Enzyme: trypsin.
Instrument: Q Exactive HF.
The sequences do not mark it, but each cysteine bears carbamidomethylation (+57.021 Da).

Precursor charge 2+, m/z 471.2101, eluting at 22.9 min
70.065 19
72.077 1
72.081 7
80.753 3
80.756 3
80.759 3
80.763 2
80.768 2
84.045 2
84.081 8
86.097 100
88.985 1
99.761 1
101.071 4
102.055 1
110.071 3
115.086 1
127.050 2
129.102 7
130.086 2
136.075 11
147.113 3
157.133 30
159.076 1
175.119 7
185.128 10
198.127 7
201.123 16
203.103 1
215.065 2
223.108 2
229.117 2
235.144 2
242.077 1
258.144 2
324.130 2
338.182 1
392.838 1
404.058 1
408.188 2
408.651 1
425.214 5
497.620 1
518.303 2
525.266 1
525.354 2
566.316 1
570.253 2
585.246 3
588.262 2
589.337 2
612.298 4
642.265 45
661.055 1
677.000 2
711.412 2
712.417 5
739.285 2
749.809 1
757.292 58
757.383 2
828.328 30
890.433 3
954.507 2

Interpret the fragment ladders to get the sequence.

The precursor is at m/z 471.2101, its charge is 2+, and its neutral mass is 940.406 Da.

Reading from the C-terminal end, the y series starts at water plus a proton (19.018):
y1 175.119: +156.101 = R
y2 338.182: +163.063 = Y
y3 425.214: +87.032 = S
y4 585.246: +160.032 = C(+57.02)
y5 642.265: +57.019 = G
y6 757.292: +115.027 = D
y7 828.328: +71.036 = A
Whole peptide (MH+) minus the last y ion: 113.08 = L/I

Peptide: LADGCSYR | calculated mass: 940.407 Da. The masses do not tell L from I, so that choice is not read from the ladders.

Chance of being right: 0.99
Labelled peaks:
175.119 y1
338.182 y2
425.214 y3
585.246 y4
642.265 y5
757.292 y6
828.328 y7
185.128 b2
408.188 y3-NH3
739.285 y6-H2O
157.133 a2
86.097 imm L/I
136.075 imm Y